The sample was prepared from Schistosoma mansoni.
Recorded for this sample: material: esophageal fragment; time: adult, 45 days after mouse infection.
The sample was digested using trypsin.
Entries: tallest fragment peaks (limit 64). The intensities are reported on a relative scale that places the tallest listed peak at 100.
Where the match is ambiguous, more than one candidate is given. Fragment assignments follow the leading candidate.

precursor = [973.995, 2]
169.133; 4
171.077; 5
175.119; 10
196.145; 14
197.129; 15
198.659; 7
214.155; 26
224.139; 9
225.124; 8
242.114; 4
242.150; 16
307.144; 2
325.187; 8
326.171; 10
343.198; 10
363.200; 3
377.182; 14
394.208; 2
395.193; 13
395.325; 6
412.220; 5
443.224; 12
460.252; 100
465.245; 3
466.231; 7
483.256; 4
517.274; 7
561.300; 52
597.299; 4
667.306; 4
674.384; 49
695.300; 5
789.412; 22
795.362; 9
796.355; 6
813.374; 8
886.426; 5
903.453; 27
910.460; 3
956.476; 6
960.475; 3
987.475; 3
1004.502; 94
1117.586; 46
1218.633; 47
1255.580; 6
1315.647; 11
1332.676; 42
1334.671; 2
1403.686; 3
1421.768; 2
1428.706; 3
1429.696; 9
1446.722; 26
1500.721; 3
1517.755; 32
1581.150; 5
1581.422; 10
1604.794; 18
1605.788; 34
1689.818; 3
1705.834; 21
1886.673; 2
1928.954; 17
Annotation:
  175.119 y1 +R
  363.200 y3 +ST
  460.252 y4 +P
  561.300 y5 +T
  674.384 y6 +I
  789.412 y7 +D
  903.453 y8 +N
  1004.502 y9 +T
  1117.586 y10 +I
  1218.633 y11 +T
  1332.676 y12 +N
  1446.722 y13 +N
  1517.755 y14 +A
  1604.794 y15 +S
  1705.834 y16 +T
  242.150 b2 +QL
  343.198 b3 +T
  443.224 y4-17
  886.426 y8-17
  987.475 y9-17
  1315.647 y12-17
  1428.706 y13-18
  1429.696 y13-17
  1500.721 y14-17
  224.139 b2-18
  225.124 b2-17
  325.187 b3-18
  326.171 b3-17
  412.220 b4-18
  483.256 b5-18
  597.299 b6-18
  813.374 b8-17
  214.155 a2
  1605.788 y15 M+1
Candidate: QLTSANNTITNDITPSTR (firm, 99%)
PTMs: none | Elemental formula: C79H135N25O32 | Residues whose order the peaks leave open: Q1-L2, S16-T17